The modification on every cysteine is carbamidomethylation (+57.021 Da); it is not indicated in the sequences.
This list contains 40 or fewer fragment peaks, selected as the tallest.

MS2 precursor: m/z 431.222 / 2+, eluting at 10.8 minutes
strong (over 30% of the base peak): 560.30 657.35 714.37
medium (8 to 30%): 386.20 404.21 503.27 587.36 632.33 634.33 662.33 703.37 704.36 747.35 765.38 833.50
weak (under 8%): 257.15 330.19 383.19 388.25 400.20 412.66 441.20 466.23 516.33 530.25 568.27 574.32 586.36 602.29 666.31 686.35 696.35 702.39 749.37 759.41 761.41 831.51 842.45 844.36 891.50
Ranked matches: {"FGPGVEQK": "99%"}
Chemical formula: C39H60N10O12 | Explained intensity: 53% | Backbone bonds with an ion: 5 of 7 | Organism: Periconia digitata | Order taken from the database: E6-K8
Fragment ions: 383.19: internal PGVE | 386.20: y3-H2O | 404.21: y3 | 503.27: y4 | 560.30: y5 | 657.35: y6 | 714.37: y7

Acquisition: Sample organism: Periconia digitata. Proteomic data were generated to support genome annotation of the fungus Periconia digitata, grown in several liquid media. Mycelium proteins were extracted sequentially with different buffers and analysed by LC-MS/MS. Sample details: strain: Y3 (CNCM I-4278); material: mycelium. Digestion of the proteins employed trypsin. Instrument used: timsTOF Pro.